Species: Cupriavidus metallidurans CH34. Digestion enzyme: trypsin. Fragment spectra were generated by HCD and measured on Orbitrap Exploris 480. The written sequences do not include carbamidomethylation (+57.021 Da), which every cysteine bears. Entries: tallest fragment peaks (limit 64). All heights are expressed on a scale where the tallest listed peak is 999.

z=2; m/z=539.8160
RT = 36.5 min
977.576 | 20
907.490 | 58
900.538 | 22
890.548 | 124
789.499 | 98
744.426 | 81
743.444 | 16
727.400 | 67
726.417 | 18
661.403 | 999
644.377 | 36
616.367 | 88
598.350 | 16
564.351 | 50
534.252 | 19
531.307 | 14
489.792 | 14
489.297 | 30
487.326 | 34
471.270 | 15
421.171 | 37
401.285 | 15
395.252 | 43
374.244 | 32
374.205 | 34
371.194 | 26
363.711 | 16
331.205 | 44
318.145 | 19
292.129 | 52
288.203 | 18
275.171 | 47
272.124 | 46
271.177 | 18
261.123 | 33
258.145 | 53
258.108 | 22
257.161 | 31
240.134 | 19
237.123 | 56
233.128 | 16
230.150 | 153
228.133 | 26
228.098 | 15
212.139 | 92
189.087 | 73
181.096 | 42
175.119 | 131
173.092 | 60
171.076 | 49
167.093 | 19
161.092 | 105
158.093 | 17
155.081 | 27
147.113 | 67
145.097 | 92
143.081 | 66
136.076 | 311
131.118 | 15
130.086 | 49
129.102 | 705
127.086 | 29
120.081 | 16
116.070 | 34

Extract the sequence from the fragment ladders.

Converting the precursor at m/z 539.8160 (2+) to neutral mass gives 1077.617 Da.

y series, read from the C-terminus, beginning at water plus a proton (19.018):
y1 175.119: +156.101 = R
y2 288.203: +113.084 = L/I
y3 401.285: +113.082 = L/I
y4 564.351: +163.066 = Y
y5 661.403: +97.052 = P
y6 789.499: +128.096 = K
y7 890.548: +101.049 = T
y8 977.576: +87.028 = S
Between the last y ion and the whole peptide (MH+): 101.05 = T

Match: TSTKPYLIR, calculated mass 1077.618 Da. The mass differences alone cannot distinguish L from I.

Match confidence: very strong, 99%
Peak assignments: y1 175.119, y2 288.203, y3 401.285, y4 564.351, y5 661.403, y5(2+) 331.205, y6 789.499, y6(2+) 395.252, y7 890.548, y8 977.576, y8(2+) 489.297, b2 189.087, b5(2+) 258.145, y1-NH3 158.093, y2-NH3 271.177, y5-NH3 644.377, b2-H2O 171.076, b3-H2O 272.124, a2 161.092, parent-NH3(2+) 531.307, TK-H2O internal 212.139, TK internal 230.150, PY-CO internal 233.128, PY internal 261.123, PYL internal 374.205, imm Y 136.076